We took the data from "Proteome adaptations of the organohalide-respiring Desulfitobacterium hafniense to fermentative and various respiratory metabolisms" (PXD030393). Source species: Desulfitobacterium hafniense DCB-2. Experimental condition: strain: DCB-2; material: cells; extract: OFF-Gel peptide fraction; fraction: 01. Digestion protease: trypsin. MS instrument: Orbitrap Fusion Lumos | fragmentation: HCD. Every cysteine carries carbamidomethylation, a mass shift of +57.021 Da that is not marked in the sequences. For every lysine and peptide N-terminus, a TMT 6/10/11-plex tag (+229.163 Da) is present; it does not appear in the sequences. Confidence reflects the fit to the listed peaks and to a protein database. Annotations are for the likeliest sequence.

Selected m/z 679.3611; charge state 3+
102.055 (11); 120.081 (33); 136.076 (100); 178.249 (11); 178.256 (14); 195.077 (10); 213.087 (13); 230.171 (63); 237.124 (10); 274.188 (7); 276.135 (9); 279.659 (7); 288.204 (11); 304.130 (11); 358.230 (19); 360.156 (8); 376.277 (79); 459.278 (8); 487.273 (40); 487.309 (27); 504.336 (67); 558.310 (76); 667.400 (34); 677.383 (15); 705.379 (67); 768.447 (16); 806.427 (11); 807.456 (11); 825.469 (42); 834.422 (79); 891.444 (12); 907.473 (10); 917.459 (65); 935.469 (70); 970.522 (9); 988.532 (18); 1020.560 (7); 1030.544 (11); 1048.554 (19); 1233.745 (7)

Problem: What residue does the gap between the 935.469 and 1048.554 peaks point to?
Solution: Taking the difference yields 113.085, in agreement with leucine or isoleucine (L/I), residue mass 113.084.

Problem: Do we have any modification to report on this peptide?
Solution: No.

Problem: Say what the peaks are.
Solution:
| m/z | ion |
|---|---|
| 376.277 | y1 +K |
| 504.336 | y2 +Q |
| 667.400 | y3 +Y |
| 768.447 | y4 +T |
| 825.469 | y5 +G |
| 988.532 | y6 +Y |
| 358.230 | b1 +Q |
| 487.273 | b2 +E |
| 558.310 | b3 +A |
| 705.379 | b4 +F |
| 834.422 | b5 +E |
| 935.469 | b6 +T |
| 1048.554 | b7 +L |
| 487.309 | y2-NH3 |
| 807.456 | y5-H2O |
| 970.522 | y6-H2O |
| 917.459 | b6-H2O |
| 1030.544 | b7-H2O |
| 459.278 | a2 |
| 677.383 | a4 |
| 806.427 | a5 |
| 907.473 | a6 |
| 1020.560 | a7 |
| 102.055 | imm E |
| 120.081 | imm F |
| 136.076 | imm Y |
| 230.171 | whole tag |

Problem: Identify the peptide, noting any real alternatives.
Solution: QEAFETLYGTYQK
Certainty: probable

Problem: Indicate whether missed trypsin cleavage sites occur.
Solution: Zero missed sites.